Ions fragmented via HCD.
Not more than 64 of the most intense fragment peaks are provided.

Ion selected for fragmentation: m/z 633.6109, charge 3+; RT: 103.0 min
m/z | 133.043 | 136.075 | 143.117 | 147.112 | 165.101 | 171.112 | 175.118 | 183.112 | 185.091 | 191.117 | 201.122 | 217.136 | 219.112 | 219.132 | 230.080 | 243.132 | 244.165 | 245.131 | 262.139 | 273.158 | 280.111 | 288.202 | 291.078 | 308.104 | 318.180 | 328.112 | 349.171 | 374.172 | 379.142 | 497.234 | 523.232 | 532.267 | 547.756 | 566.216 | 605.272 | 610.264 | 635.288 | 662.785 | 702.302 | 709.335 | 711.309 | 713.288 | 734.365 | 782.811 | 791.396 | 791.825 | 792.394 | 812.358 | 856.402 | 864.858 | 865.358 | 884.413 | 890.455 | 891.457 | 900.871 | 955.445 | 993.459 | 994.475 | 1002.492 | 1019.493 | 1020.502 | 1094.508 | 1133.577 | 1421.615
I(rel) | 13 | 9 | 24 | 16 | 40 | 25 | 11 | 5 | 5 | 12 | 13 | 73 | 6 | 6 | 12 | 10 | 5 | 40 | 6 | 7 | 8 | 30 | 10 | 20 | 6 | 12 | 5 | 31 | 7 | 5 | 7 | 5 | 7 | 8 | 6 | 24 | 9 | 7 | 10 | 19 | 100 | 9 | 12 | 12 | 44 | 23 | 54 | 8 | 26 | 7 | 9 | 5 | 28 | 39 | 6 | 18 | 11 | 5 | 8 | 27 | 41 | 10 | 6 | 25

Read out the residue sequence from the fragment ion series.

The precursor at m/z 633.6109 with charge 3+ has a neutral mass of 1897.811 Da.

y-ion ladder, read starting at the C-terminus, from H2O plus a proton (19.018):
y1 147.112: +128.094 = K
y2 262.139: +115.027 = D
y3 349.171: +87.032 = S
y5 523.232: +174.061 = maybe S + S
y6 610.264: +87.032 = S
y7 709.335: +99.071 = V
y8 856.402: +147.067 = F
y9 993.459: +137.057 = H
y10 1094.508: +101.049 = T
y? 1421.615: +327.107 = a gap (residues unknown)
Going from the last y ion to the whole peptide (MH+): 477.20 = a gap (residues unknown)

b fragments, read from the N-terminus, starting with one proton (1.007):
b2 171.112: +170.105 = maybe A + V, or G + L/I; order not shown
b3 318.180: +147.068 = F

The complement of y 1421.615 lies 160.03 from b 318.180: C(+57.02)

Together the steps give [170.105]FC(+57.02)[327.107]THFVS[174.061]SDK, with each open stretch written as its mass.

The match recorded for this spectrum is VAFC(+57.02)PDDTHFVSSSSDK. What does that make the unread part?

170.105 = VA (calculated 170.106)
327.107 = PDD (calculated 327.107)
174.061 = SS (calculated 174.064)
The peptide's calculated mass is 1897.815 Da.

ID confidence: 0.99
Peak identities: imm. C(cam) 133.04 | a2 143.12 | y1 147.11 | b2 171.11 | y2 262.14 | b3 318.18 | internal-PDD 328.11 | y3 349.17 | internal-AFC(+57.02) 379.14 | y9 2+ 497.23 | y5 523.23 | y10 2+ 547.76 | internal-PDDTH 566.22 | y11 2+ 605.27 | y6 610.26 | y12 2+ 662.79 | y13-H2O 2+ 702.30 | y7 709.34 | y13 2+ 711.31 | internal-PDDTHF 713.29 | y14-NH3 2+ 782.81 | y8 856.40 | y15 2+ 864.86 | y15 2+ M+1 865.36 | y9 993.46 | y10 1094.51 | y13 1421.62